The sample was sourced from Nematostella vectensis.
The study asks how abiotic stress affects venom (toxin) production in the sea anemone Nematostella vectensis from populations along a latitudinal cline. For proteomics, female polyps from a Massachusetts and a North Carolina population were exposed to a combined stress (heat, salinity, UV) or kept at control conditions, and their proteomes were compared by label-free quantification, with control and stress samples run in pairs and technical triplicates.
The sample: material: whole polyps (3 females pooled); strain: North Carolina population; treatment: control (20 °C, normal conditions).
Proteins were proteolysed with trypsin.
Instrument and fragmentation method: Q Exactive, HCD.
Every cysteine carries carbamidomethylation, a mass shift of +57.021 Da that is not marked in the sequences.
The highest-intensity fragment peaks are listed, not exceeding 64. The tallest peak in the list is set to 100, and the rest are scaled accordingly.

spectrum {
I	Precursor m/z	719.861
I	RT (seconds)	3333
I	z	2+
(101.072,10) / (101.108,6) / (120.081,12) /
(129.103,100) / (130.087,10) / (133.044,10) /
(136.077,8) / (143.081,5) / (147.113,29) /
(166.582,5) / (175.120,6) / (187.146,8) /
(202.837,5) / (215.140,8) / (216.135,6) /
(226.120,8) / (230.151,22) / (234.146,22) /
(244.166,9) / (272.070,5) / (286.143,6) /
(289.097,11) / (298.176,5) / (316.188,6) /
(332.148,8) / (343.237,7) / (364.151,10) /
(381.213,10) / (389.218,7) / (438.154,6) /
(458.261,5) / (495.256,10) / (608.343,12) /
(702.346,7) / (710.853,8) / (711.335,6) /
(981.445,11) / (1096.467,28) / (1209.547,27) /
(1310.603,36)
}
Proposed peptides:
* KTIDEEDLNFSK (0.99)
Elemental formula: C62H99N15O24 | Calculated monoisotopic mass: 1437.6987 Da | Explained intensity: 74% | Bond coverage: 9 of 11 | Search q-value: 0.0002 | From protein: Uncharacterized protein (NEMVEDRAFT_v1g197490, A7RI76) | Residues: 617-628 | Stretches of unproven order: E5-D7
Peak annotations:
y1 +K	147.113
y2 +S	234.146
y3 +F	381.213
y4 +N	495.256
y5 +L	608.343
y8 +EED	981.445
y9 +D	1096.467
y10 +I	1209.547
y11 +T	1310.603
b2 +KT	230.151
b3 +I	343.237
b4 +D	458.261
y1-H2O	129.103
y1-NH3	130.087
y2-H2O	216.135
a1	101.108
precursor-H2O^2	710.853
precursor-NH3^2	711.335
int. TI-CO	187.146
int. TI	215.140
imm. F	120.081